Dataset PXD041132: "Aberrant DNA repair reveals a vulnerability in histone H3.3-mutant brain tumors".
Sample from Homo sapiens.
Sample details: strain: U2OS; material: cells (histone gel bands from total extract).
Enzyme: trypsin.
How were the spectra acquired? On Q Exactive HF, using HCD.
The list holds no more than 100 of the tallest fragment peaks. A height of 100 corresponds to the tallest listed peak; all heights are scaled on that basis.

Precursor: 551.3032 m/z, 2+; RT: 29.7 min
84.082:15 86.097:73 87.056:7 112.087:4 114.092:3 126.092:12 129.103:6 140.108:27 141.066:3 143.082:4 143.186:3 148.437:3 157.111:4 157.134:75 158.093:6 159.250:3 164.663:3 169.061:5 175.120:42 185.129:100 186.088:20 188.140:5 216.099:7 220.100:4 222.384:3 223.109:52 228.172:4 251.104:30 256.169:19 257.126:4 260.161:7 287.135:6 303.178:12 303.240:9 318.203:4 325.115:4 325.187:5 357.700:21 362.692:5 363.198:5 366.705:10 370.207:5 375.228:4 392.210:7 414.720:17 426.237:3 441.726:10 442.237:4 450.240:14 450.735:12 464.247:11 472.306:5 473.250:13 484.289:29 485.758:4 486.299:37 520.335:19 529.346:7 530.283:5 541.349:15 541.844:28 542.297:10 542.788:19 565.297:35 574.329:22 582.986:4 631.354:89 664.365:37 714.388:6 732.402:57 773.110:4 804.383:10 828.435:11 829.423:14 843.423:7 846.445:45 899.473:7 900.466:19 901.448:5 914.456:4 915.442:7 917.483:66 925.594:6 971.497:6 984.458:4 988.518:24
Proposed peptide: LAANTGSK[+56.0262]QR (90%)
Molecular formula: C45H80N16O16
Calculated mass: 1100.5938 Da
Error: -1.8 ppm
Intensity explained: 61%
Cleavages seen: 8 of 9
Protein match: Dimethyladenosine transferase 1, mitochondrial (TFB1M, Q8WVM0)
Organism: Homo sapiens
Observed mass: 1100.592 Da
Order not fixed by the main ion series: S7-K8
Interpreted peaks: 86.097 -> imm. L/I; 87.056 -> imm. N; 112.087 -> imm. R-NH3; 143.082 -> int. AA; 157.134 -> a2; 158.093 -> y1-NH3; 175.120 -> y1; 185.129 -> b2; 186.088 -> int. AN; 216.099 -> int. NT; 228.172 -> a3; 256.169 -> b3; 257.126 -> int. AAN; 287.135 -> int. ANT; 303.178 -> y2; 357.700 -> y6-H2O++; 366.705 -> y6++; 370.207 -> b4; 414.720 -> y7-H2O++; 450.240 -> y8-H2O++; 450.735 -> y8-NH3++; 464.247 -> b9++; 485.758 -> y9-H2O++; 542.297 -> precursor-H2O++; 542.788 -> precursor-NH3++; 574.329 -> y4; 631.354 -> y5; 714.388 -> y6-H2O; 732.402 -> y6; 828.435 -> y7-H2O; 829.423 -> y7-NH3; 846.445 -> y7; 899.473 -> y8-H2O; 917.483 -> y8; 971.497 -> y9-NH3; 988.518 -> y9